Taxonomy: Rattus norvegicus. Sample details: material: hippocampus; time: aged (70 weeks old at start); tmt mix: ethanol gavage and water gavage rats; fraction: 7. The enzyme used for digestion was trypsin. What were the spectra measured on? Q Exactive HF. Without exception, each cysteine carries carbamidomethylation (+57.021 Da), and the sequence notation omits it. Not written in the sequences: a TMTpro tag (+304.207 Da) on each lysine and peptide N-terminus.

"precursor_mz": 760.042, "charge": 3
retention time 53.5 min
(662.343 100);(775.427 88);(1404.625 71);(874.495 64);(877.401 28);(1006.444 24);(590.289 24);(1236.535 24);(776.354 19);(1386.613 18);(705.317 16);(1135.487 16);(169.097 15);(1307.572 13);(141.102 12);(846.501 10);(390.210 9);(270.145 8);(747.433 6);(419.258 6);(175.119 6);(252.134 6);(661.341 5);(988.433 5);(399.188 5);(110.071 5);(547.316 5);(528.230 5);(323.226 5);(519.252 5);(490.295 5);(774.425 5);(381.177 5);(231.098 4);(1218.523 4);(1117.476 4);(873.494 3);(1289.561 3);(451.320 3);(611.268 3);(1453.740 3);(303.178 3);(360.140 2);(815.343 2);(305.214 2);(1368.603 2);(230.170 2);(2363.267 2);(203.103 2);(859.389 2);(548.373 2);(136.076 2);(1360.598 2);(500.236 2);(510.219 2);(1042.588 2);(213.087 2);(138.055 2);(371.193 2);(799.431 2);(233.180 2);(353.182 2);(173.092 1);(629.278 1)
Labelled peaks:
175.119,y1+
303.178,y3+
390.210,y4+
519.252,y5+
590.289,y6+
705.317,y7+
776.354,y8+
877.401,y9+
1006.444,y10+
1135.487,y11+
1236.535,y12+
1307.572,y13+
1404.625,y14+
419.258,b1+
490.295,b2+
547.316,b3+
662.343,b4+
775.427,b5+
874.495,b6+
1042.588,b8+
859.389,y9-H2O+
988.433,y10-H2O+
1117.476,y11-H2O+
1218.523,y12-H2O+
1289.561,y13-H2O+
1386.613,y14-H2O+
747.433,a5+
846.501,a6+
141.102,internal PA-CO
169.097,internal PA
173.092,internal AT
203.103,internal TE-CO
213.087,internal TE-H2O
231.098,internal TE
252.134,internal PAT-H2O
270.145,internal PAT
360.140,internal TEE
399.188,internal PATE
528.230,internal PATEE
629.278,internal PATEET
305.214,cleaved tag
Putative IDs:
1. NAGDLVPATEETADAESGAR (prob. 99%)
Mods: only the fixed ones
Formula: C87[13C]7H153N25[15N]2O38
Calculated mass: 2277.1045 Da
Explained intensity: 91%
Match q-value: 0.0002
Observed mass: 2277.104 Da